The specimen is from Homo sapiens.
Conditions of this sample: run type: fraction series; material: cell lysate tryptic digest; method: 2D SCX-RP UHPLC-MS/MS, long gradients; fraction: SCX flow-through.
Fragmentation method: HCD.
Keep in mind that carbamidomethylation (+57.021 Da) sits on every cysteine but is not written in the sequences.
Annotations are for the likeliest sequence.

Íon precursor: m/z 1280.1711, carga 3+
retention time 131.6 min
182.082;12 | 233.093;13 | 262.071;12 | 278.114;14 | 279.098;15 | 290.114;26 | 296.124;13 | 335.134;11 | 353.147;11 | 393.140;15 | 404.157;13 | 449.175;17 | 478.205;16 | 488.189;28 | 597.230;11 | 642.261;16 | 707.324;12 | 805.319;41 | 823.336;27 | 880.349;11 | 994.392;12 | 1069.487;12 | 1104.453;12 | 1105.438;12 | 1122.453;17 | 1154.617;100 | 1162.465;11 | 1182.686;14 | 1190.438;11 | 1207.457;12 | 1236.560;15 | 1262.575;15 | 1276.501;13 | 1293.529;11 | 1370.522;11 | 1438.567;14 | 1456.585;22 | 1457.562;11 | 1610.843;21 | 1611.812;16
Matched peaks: 182.082 (y1 +Y) | 296.124 (y2 +N) | 353.147 (y3 +G) | 1207.457 (y11) | 1370.522 (y12 +Y) | 278.114 (b3 +GGY) | 335.134 (b4 +G) | 449.175 (b6 +GG) | 823.336 (b10) | 880.349 (b11 +G) | 994.392 (b12 +N) | 1122.453 (b13 +Q) | 1293.529 (b16 +GGG) | 1456.585 (b17 +Y) | 279.098 (y2-NH3) | 597.230 (y5-H2O) | 1190.438 (y11-NH3) | 488.189 (b7-H2O) | 642.261 (b9-H2O) | 805.319 (b10-H2O) | 1104.453 (b13-H2O) | 1105.438 (b13-NH3) | 1162.465 (b14-NH3) | 1276.501 (b16-NH3) | 1438.567 (b17-H2O) | 393.140 (internal YDN)
Sequence: GGYGGGGPGYGNQGGGYGGGYDNYGGGNYGSGNYNDFGNY at M+1 0.80 / GGYGGGGPGYGNQGGGYGGGYDN(+0.98)YGGGNYGSGNYNDFGNY 0.05
The extra dalton could be deamidation or an isotope peak.
Protein match: Heterogeneous nuclear ribonucleoproteins A2/B1 (HNRNPA2B1, P22626)
Residues: 267-306